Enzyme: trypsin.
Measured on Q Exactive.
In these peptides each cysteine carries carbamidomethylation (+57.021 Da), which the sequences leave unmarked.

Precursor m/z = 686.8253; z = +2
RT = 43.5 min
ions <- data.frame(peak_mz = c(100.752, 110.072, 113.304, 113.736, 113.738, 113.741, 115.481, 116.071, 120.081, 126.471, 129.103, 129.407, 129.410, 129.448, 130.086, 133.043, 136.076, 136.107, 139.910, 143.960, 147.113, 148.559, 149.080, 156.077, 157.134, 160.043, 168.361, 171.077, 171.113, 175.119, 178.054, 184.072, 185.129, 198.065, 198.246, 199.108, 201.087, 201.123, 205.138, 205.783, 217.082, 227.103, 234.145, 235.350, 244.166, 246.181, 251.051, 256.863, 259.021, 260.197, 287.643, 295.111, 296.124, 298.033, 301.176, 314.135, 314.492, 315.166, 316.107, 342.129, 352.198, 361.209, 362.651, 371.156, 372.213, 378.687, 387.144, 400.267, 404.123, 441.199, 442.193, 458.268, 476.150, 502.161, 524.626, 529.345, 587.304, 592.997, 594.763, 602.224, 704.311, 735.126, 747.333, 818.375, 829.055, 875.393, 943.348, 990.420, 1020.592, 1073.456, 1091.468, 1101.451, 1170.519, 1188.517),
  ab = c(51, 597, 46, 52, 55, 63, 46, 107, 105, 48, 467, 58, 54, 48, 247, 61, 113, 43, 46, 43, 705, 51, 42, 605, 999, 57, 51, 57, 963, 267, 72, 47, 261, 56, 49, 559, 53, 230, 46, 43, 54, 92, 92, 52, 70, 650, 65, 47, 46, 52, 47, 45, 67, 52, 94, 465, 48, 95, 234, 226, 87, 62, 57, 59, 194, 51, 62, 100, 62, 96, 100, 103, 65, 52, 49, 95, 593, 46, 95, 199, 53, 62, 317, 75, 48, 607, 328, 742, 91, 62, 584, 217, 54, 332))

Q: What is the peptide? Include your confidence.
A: ALPTDGACPEDVK 0.99

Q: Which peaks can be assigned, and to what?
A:
129.10,y1-H2O
130.09,y1-NH3
133.04,imm(C(cam))
147.11,y1
157.13,a2
171.11,internal PT-CO
185.13,b2
199.11,internal PT
217.08,internal TD
227.10,internal PE
246.18,y2
296.12,internal PTD-H2O
314.14,internal PTD
342.13,internal PED
361.21,y3
371.16,internal PTDG
404.12,internal DGAC
441.20,internal PEDV
442.19,internal PTDGA
502.16,internal CPED
587.30,y5
594.76,y11²⁺
602.22,internal PTDGAC
747.33,y6
818.38,y7
875.39,y8
990.42,y9
1073.46,y10-H2O
1091.47,y10
1170.52,y11-H2O
1188.52,y11

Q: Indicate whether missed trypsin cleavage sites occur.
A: The peptide contains none.

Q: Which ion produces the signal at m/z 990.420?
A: The signal at m/z 990.420 corresponds to y9, namely the last 9 residues (DGACPEDVK), charge 1+.

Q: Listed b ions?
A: b2.